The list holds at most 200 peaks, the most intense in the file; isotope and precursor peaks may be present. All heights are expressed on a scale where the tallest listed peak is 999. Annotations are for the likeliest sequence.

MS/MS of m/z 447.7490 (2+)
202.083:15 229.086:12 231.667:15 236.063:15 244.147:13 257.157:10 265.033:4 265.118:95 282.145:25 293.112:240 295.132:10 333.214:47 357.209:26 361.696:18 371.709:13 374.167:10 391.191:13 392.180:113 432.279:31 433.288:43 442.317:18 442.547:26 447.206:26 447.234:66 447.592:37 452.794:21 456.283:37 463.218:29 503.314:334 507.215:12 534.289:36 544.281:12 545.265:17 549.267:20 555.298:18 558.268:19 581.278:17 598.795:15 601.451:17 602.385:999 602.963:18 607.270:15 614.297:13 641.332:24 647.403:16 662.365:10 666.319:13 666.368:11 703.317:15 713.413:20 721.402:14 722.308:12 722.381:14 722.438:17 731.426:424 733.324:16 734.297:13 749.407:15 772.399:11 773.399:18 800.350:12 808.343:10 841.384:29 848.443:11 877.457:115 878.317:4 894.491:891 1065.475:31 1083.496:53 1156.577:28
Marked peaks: 265.118 a2; 293.112 b2; 333.214 y2; 357.209 y6-18^2; 374.167 b3-18; 392.180 b3; 432.279 y3; 456.283 internal-VAVK[Carboxymethyl]; 463.218 b4; 503.314 y4; 602.385 y5; 713.413 y6-18; 731.426 y6; 894.491 prec
Interpretation: YEVAVK[Carboxymethyl]K, probability 65%; else YEVAVKK[Carboxymethyl], probability 5%; else none of these, probability 30%
The doubt is over which residue is modified.
Observed mass: 893.483 Da

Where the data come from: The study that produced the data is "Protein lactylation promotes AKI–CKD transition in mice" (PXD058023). The origin of the sample is Mus musculus. Sample conditions: material: kidney. Enzymatic digestion was performed using trypsin. Source instrument: timsTOF Pro. The software merged each recognised isotope cluster into one peak at charge 1.